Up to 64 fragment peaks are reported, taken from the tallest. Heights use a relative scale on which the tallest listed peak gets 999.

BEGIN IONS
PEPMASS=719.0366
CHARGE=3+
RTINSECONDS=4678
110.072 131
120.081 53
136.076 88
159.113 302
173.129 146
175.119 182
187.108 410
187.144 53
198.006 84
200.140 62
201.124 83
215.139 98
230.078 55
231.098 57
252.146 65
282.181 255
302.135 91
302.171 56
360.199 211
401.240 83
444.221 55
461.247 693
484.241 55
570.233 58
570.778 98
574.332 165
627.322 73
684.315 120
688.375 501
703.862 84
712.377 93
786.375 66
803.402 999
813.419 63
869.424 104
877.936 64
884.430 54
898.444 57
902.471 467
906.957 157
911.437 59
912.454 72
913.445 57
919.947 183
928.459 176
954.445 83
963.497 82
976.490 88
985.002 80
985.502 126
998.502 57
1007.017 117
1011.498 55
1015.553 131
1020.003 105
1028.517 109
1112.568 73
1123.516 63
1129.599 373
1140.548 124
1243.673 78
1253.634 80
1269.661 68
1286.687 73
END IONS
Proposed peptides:
1) VSITEAMHR(+0.98)NLVDNITGQR | 0.98
Precursor mass error: +1.3 ppm
Cleavages seen: 16 of 18
Protein: Plectin (PLEC, Q15149)
Location: 4429-4447
Precursor neutral mass: 2154.088 Da
Stretches of unproven order: A6-M7, G17-Q18
Fragment ions:
y7	803.402
y4	461.247
y6	688.375
y8	902.471
b2	187.108
y10	1129.599
a2	159.113
b3-H2O	282.181
y3	360.199
y16-NH3^2	919.947
y1	175.119
y16^2	928.459
y5	574.332
int(SI-CO)	173.129
y9	1015.553
imm. H	110.072
y17^2 isotope	985.502
b10	1140.548
y18^2	1028.517
y18-NH3^2	1020.003
b8	869.424
int(IT)	215.139
b10^2	570.778
y12^2	712.377
int(TEA)	302.135
y17-NH3^2	976.490
y12-NH3^2	703.862
b4	401.240
int(SI)	201.124
b11	1253.634
y17^2	985.002
b11^2	627.322
y11	1286.687
y10-NH3	1112.568
y11-NH3	1269.661
y7-NH3	786.375
y15^2	877.936
b10-NH3	1123.516
y14^2	813.419
int(TE)	231.098
int(SIT)	302.171
y4-NH3	444.221
int(DN)	230.078
int(IT-CO)	187.144

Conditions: Source organism: Homo sapiens. Recorded for this sample: material: saliva; clinical group: healthy; fraction: 2. enzyme=trypsin. Dissociation method: HCD.